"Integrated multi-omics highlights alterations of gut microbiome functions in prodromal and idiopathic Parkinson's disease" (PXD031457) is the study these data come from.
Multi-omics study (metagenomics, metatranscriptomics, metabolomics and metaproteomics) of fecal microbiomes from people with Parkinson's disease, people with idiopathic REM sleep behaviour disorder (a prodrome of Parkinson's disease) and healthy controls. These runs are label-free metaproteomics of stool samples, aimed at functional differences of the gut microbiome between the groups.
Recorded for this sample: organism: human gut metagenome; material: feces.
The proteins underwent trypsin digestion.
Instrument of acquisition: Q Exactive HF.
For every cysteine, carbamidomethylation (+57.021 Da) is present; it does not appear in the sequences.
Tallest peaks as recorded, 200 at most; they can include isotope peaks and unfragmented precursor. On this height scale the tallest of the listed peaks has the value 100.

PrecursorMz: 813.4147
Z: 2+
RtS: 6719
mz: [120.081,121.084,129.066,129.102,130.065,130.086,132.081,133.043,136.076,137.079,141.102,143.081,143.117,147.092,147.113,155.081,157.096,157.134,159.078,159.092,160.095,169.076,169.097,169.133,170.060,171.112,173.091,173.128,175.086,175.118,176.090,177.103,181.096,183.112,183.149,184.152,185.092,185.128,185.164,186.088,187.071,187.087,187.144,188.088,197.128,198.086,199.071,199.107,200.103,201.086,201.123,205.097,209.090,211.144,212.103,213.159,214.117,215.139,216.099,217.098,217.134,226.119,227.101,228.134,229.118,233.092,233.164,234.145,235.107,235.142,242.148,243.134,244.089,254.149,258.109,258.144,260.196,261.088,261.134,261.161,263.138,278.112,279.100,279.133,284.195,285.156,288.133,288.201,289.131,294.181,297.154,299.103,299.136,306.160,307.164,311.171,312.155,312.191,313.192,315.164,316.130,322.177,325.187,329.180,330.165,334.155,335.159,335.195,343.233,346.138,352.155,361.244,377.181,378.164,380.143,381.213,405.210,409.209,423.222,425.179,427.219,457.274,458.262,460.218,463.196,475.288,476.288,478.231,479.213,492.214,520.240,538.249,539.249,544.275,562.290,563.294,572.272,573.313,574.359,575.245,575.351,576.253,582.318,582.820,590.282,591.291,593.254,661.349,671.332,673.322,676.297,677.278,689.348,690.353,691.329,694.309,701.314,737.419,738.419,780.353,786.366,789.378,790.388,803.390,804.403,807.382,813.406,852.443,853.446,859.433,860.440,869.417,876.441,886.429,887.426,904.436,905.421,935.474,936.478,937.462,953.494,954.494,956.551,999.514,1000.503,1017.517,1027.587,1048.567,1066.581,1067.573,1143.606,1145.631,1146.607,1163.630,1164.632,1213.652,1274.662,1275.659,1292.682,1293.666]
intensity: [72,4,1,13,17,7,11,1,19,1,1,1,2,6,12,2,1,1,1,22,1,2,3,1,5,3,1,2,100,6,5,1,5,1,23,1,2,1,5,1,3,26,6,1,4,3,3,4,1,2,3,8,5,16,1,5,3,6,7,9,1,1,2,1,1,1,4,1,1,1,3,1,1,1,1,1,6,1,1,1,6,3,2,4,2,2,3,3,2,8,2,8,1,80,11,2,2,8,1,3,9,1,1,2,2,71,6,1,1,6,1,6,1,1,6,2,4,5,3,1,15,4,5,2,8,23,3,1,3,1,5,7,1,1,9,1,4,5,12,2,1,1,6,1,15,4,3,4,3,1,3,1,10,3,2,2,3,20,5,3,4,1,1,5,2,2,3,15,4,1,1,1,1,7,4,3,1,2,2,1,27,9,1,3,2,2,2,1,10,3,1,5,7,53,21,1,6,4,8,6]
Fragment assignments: 147.11 [y1 +K], 260.20 [y2 +L], 361.24 [y3 +T], 475.29 [y4 +N], 574.36 [y5 +V], 737.42 [y6 +Y], 852.44 [y7 +D], 953.49 [y8 +T], 1066.58 [y9 +L], 1163.63 [y10 +P], 582.32 [y10 2+], 1292.68 [y11 +E], 334.16 [b2 +FW], 463.20 [b3 +E], 129.10 [y1-H2O], 130.09 [y1-NH3], 343.23 [y3-H2O], 457.27 [y4-H2O], 458.26 [y4-NH3], 935.47 [y8-H2O], 1048.57 [y9-H2O], 1146.61 [y10-NH3], 573.31 [y10-H2O 2+], 1274.66 [y11-H2O], 306.16 [a2], 183.15 [int. PL-CO], 187.14 [int. LT-CO], 197.13 [int. LT-H2O], 198.09 [int. NT-H2O], 199.11 [int. EP-CO], 209.09 [int. EP-H2O], 211.14 [int. PL], 214.12 [int. VN], 215.14 [int. LT], 216.10 [int. NT], 227.10 [int. EP], 235.14 [int. YV-CO], 263.14 [int. YV], 279.10 [int. DY], 288.13 [int. WE-CO], 294.18 [int. PLT-H2O], 297.15 [int. VNT-H2O], 311.17 [int. NTL-H2O], 312.16 [int. LTD-H2O], 312.19 [int. PLT], 315.16 [int. VNT], 316.13 [int. WE], 329.18 [int. NTL], 330.17 [int. LTD], 377.18 [int. YVN], 378.16 [int. DYV], 380.14 [int. TDY], 427.22 [int. PLTD], 478.23 [int. YVNT], 479.21 [int. TDYV], 590.28 [int. PLTDY], 689.35 [int. PLTDYV], 120.08 [immonium F], 136.08 [immonium Y], 159.09 [immonium W], 121.08 [immonium F isotope], 137.08 [immonium Y isotope], 160.10 [immonium W isotope], 184.15 [int. PL-CO isotope], 307.16 [a2 isotope], 313.19 [int. PLT isotope], 335.16 [b2 isotope], 476.29 [y4 isotope], 582.82 [y10 2+ isotope], 690.35 [int. PLTDYV isotope], 738.42 [y6 isotope], 853.45 [y7 isotope], 936.48 [y8-H2O isotope], 954.49 [y8 isotope], 1164.63 [y10 isotope], 1275.66 [y11-H2O isotope]
Top candidate: FWEPLTDYVNTLK
How sure: 0.99
Alternative assignments: n/a
PTMs: none; Share of listed intensity explained: 63%; Bond coverage: 11 of 12